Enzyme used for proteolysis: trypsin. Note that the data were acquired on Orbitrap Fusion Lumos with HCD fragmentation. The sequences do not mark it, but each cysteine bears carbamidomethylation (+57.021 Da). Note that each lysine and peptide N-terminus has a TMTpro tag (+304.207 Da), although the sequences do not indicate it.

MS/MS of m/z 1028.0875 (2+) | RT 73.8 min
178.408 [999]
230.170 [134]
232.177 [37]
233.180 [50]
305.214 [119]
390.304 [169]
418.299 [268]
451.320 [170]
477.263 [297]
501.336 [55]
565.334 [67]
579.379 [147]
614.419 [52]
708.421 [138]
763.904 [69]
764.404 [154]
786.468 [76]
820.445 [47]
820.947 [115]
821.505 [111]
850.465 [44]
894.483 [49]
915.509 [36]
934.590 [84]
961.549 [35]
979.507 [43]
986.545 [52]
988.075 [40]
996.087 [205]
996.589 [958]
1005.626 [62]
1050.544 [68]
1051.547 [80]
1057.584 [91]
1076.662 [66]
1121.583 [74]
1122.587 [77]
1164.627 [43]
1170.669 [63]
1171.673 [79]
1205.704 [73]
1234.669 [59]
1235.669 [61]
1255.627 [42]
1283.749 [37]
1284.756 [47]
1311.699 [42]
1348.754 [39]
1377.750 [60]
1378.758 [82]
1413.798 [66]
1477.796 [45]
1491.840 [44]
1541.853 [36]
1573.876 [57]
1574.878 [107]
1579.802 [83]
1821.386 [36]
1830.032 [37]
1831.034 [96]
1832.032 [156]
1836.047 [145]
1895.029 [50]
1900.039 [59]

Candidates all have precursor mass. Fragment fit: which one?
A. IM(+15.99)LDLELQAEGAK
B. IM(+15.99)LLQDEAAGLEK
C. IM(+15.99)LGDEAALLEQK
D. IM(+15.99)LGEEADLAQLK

C, peptide IM(+15.99)LGDEAALLEQK.

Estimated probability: 99%
Identified fragments: 305.214 [cleaved tag] | 390.304 [a1] | 418.299 [b1] | 451.320 [y1] | 501.336 [b2-64] | 565.334 [b2] | 579.379 [y2] | 614.419 [b3-64] | 708.421 [y3] | 786.468 [b5-64] | 821.505 [y4] | 850.465 [b5] | 915.509 [b6-64] | 934.590 [y5] | 979.507 [b6] | 986.545 [b7-64] | 996.087 [precursor-64^2] | 1005.626 [y6] | 1050.544 [b7] | 1051.547 [b7 iso1] | 1057.584 [b8-64] | 1076.662 [y7] | 1121.583 [b8] | 1122.587 [b8 iso1] | 1170.669 [b9-64] | 1171.673 [b9-64 iso1] | 1205.704 [y8] | 1234.669 [b9] | 1235.669 [b9 iso1] | 1283.749 [b10-64] | 1284.756 [b10-64 iso1] | 1377.750 [y10] | 1378.758 [y10 iso1] | 1573.876 [y12-64] | 1574.878 [y12-64 iso1]